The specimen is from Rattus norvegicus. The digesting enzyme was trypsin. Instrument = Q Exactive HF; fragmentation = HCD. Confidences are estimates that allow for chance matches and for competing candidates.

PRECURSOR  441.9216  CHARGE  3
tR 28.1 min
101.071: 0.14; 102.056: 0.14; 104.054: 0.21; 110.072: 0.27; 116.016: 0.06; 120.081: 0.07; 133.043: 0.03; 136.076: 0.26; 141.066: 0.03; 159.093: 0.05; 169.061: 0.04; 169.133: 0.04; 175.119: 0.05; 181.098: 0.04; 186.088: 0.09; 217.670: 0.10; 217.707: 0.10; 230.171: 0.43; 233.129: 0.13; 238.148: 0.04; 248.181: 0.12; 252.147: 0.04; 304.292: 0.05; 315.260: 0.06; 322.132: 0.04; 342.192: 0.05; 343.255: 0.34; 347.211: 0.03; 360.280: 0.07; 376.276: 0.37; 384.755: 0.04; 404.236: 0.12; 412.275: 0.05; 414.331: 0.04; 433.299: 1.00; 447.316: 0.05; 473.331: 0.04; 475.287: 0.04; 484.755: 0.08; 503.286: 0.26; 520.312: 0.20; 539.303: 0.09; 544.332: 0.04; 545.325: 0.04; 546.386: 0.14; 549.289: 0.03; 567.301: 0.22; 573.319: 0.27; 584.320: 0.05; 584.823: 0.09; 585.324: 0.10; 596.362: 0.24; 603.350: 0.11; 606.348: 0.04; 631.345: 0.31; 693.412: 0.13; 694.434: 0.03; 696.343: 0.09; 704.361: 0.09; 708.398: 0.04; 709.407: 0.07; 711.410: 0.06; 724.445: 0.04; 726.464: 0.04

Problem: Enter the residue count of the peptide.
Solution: Residues: 7.

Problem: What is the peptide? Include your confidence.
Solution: (+229.16)-LC(+57.02)QPYGK(+229.16)
Certainty: 0.99

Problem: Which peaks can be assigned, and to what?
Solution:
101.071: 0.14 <immonium Q>; 102.056: 0.14 <?>; 104.054: 0.21 <?>; 110.072: 0.27 <?>; 116.016: 0.06 <?>; 120.081: 0.07 <?>; 133.043: 0.03 <immonium C(cam)>; 136.076: 0.26 <immonium Y>; 141.066: 0.03 <?>; 159.093: 0.05 <?>; 169.061: 0.04 <?>; 169.133: 0.04 <?>; 175.119: 0.05 <?>; 181.098: 0.04 <?>; 186.088: 0.09 <?>; 217.670: 0.10 <?>; 217.707: 0.10 <?>; 230.171: 0.43 <tag ion>; 233.129: 0.13 <?>; 238.148: 0.04 <?>; 248.181: 0.12 <?>; 252.147: 0.04 <?>; 304.292: 0.05 <?>; 315.260: 0.06 <a1>; 322.132: 0.04 <?>; 342.192: 0.05 <?>; 343.255: 0.34 <b1>; 347.211: 0.03 <y4++>; 360.280: 0.07 <?>; 376.276: 0.37 <y1>; 384.755: 0.04 <?>; 404.236: 0.12 <?>; 412.275: 0.05 <?>; 414.331: 0.04 <?>; 433.299: 1.00 <y2>; 447.316: 0.05 <?>; 473.331: 0.04 <?>; 475.287: 0.04 <a2>; 484.755: 0.08 <?>; 503.286: 0.26 <b2>; 520.312: 0.20 <?>; 539.303: 0.09 <?>; 544.332: 0.04 <?>; 545.325: 0.04 <?>; 546.386: 0.14 <?>; 549.289: 0.03 <?>; 567.301: 0.22 <?>; 573.319: 0.27 <?>; 584.320: 0.05 <?>; 584.823: 0.09 <?>; 585.324: 0.10 <?>; 596.362: 0.24 <y3>; 603.350: 0.11 <a3>; 606.348: 0.04 <?>; 631.345: 0.31 <b3>; 693.412: 0.13 <y4>; 694.434: 0.03 <?>; 696.343: 0.09 <?>; 704.361: 0.09 <?>; 708.398: 0.04 <?>; 709.407: 0.07 <?>; 711.410: 0.06 <?>; 724.445: 0.04 <?>; 726.464: 0.04 <?>

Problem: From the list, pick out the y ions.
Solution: y1, y2, y3 and y4.

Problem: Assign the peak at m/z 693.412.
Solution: Ion: y4. m/z: 693.412. Corresponds to the last 4 residues (PYGK), charge 1+.

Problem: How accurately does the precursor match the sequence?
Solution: The calculated m/z is 441.9214, so the error is +0.6 ppm.

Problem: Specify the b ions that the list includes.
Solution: b1, b2 and b3.